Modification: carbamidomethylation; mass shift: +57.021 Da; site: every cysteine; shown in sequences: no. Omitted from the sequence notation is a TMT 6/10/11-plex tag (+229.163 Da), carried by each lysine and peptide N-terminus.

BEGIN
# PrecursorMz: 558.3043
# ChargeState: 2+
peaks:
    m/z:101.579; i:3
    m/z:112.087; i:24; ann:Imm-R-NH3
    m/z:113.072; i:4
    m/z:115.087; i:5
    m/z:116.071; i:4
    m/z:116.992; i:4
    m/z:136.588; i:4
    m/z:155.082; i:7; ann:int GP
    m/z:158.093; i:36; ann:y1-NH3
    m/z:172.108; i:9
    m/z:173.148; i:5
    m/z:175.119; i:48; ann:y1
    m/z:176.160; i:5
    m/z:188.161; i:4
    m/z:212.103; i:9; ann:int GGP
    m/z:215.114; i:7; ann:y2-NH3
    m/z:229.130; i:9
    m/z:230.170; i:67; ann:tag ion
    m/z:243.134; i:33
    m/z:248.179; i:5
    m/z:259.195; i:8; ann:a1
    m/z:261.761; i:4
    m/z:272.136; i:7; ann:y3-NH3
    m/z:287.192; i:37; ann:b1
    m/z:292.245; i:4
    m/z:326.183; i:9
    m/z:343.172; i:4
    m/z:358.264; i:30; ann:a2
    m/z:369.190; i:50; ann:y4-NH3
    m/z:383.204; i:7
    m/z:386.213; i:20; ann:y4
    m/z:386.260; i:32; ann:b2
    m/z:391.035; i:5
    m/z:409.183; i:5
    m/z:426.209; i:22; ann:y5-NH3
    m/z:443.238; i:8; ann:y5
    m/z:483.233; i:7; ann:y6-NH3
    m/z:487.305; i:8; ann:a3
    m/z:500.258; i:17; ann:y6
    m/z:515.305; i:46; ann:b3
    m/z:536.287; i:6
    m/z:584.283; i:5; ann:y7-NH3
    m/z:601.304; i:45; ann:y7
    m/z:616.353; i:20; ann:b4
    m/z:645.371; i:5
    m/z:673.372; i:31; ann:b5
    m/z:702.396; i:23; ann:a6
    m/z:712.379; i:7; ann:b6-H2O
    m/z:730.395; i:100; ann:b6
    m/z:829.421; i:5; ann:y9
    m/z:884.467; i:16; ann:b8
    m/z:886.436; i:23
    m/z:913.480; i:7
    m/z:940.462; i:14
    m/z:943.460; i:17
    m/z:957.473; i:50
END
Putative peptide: GVETGGPGGR
Assignment confidence: very strong
Also possible: nothing close
Mods: only the fixed ones; Chemical formula: C43[13C]4H79N14[15N]O16; Calculated mass: 1114.5934 Da; Mass error: +0.6 ppm; Intensity explained: 74%; Backbone bonds with an ion: 8 of 9; Species: Homo sapiens; Residues the ladder does not order: P7-G8

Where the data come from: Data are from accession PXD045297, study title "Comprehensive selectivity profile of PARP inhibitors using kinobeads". Source species: Homo sapiens. Sample details: material: lysate mix of HEK293, K-562, HepG2 cells and placenta; method: kinobeads pull-down, TMT labelled. The digestion used trypsin.